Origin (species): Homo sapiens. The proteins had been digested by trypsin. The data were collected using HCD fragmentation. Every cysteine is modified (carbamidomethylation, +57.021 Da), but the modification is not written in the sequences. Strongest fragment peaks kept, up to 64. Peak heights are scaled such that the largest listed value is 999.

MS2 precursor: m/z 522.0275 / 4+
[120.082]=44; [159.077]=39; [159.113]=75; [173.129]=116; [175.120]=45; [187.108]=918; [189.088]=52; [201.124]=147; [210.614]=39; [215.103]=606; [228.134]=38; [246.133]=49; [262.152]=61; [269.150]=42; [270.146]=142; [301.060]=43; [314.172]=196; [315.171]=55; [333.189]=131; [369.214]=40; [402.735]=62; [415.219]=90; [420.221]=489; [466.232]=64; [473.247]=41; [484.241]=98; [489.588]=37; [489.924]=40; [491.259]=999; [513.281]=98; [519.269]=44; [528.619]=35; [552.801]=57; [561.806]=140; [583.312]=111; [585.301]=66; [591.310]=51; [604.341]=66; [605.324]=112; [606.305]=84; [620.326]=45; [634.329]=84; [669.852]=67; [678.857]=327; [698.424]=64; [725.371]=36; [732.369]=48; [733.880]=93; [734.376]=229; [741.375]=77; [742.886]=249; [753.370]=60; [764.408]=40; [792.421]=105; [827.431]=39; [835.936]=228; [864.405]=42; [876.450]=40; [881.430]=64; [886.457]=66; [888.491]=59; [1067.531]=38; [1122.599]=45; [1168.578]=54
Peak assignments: y1 +R at 175.120, y2 +S at 262.152, y3 +A at 333.189, y4 +S at 420.221, y4(2+) at 210.614, y5 +A at 491.259, y5(2+) at 246.133, y6 +L at 604.341, y9 +GNL at 888.491, y10(2+) +H at 513.281, y11 +P at 1122.599, y11(2+) at 561.806, y12(2+) +S at 605.324, y13(2+) +F at 678.857, y14(2+) +Q at 742.886, y15(2+) +V at 792.421, y15(3+) at 528.619, y16(2+) +S at 835.936, y17(2+) +T at 886.457, y17(3+) at 591.310, b2 +DV at 215.103, b3 +V at 314.172, b4 +T at 415.219, b8 at 876.450, b14(2+) at 741.375, y5-H2O at 473.247, y11-H2O(2+) at 552.801, y13-H2O(2+) at 669.852, y14-H2O(2+) at 733.880, y14-NH3(2+) at 734.376, y16-NH3(2+) at 827.431, b5-H2O at 484.241, b6-H2O at 583.312, b14-H2O(2+) at 732.369, a2 at 187.108, AS internal at 159.077, VT-CO internal at 173.129, TS internal at 189.088, VT internal at 201.124, VQ internal at 228.134, PHGNL internal at 519.269, immonium F at 120.082
Peptide call: DVVTSVQFSPHGNLLASASR (0.99)
PTMs: none
Monoisotopic mass: 2084.0651 Da
Error: +7.6 ppm
Bond coverage: 16 of 19
Source protein: POC1 centriolar protein homolog B (POC1B, Q8TC44)
Taxon: Homo sapiens
Precursor neutral mass: 2084.081 Da
Order not fixed by the main ion series: D1-V2, G12-L14